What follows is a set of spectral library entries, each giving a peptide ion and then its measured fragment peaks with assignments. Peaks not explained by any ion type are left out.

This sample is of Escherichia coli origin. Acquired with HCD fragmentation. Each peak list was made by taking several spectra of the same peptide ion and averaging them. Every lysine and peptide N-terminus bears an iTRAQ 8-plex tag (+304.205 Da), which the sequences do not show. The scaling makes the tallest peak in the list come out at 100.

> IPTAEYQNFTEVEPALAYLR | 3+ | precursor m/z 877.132
101.072 6 Q immonium
102.056 8 E immonium
136.077 46 Y immonium
141.103 9 int PA-CO
169.098 11 int PA
175.120 16 y1
181.098 8 int PT-H2O
199.109 4 int PT
231.097 6 int TE
234.124 4 int NF-CO
243.110 5 int QN
262.120 4 int NF
282.184 6 int PAL
292.131 7 int YQ
305.211 19 cleaved tag
353.221 4 int PALA
390.301 10 a1
399.191 10 int PTAE
418.297 100 b1
434.249 4 y3-NH3
522.305 8 y4
635.390 5 y5
687.436 6 b4
690.313 6 int PTAEYQ
803.484 52 y7
816.480 21 b5
932.527 18 y8
979.550 6 b6
1031.595 18 y9
1107.606 6 b7
1160.641 13 y10
1221.645 5 b8
1261.689 16 y11
1408.759 4 y12
Certainty: 99%

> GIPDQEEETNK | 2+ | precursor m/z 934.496
213.087 4 int PD
305.210 10 cleaved tag
341.146 6 int PDQ
362.232 100 b1
447.321 48 a2
451.316 14 y1
470.190 5 int PDQE
475.317 70 b2
565.360 7 y2
599.232 4 int PDQEE
666.407 9 y3
687.397 12 b4
728.274 3 int PDQEEE
795.449 4 y4
815.451 3 b5
924.497 4 y5
925.982 3 prec-NH3(2+)
944.510 4 b6
1053.542 2 y6
1073.547 3 b7
1164.568 3 y7-NH3
1181.597 5 y7
1202.582 3 b8
1375.668 2 y9-H2O
1376.659 3 y9-NH3
1393.678 25 y9
1417.679 2 b10
Certainty: 99%

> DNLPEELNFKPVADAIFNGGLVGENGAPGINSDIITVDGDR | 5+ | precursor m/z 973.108
102.056 19 E immonium
155.082 41 int PG
169.134 25 int PV-CO
175.120 62 y1
187.072 20 int AD
197.129 29 int PV
199.108 24 int PE-CO
227.103 17 int PE
259.095 69 int EE
268.167 20 int PVA
305.210 39 cleaved tag
315.168 16 int INS
347.169 81 y3
356.146 15 int PEE
382.210 23 int PGIN
383.194 35 int PVAD
420.240 31 b1
454.233 28 int NLPE
462.190 30 y4
534.280 29 b2
561.260 24 y5
584.271 39 int PGINSD
647.367 74 b3
662.312 74 y6
736.379 52 y14(2+)
775.399 68 y7
873.462 17 b5
888.476 30 y8
905.006 100 b10(2+)
1002.500 20 b6
1003.510 26 y9
1090.548 25 y10
1096.093 35 b14(2+)
1131.620 64 b15(2+)
1188.163 41 b16(2+)
1204.590 37 y11
1376.729 26 b9
1471.745 75 y14
Certainty: 99%

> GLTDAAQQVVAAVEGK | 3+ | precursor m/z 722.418
101.072 84 Q immonium
102.056 9 E immonium
242.151 17 int VAA
305.211 32 cleaved tag
328.162 11 int AQQ
362.232 16 b1
451.318 49 y1
508.339 100 y2
576.366 14 b3
619.373 15 y3-H2O
637.384 77 y3
691.394 62 b4
736.452 49 y4
762.431 95 b5
807.489 41 y5
833.469 98 b6
878.526 45 y6
961.528 60 b7
977.594 29 y7
1089.586 48 b8
1188.654 17 b9
Certainty: 99%

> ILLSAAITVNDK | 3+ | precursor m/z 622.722
305.212 49 cleaved tag
390.302 12 a1
418.298 100 b1
451.320 88 y1
531.383 77 b2
566.349 26 y2
644.471 36 b3
663.370 16 y3-NH3
680.392 64 y3
713.491 40 b4-H2O
731.502 26 b4
779.462 18 y4
784.529 23 b5-H2O
802.540 45 b5
873.578 78 b6
880.512 24 y5
1069.698 12 b8-H2O
Certainty: 99%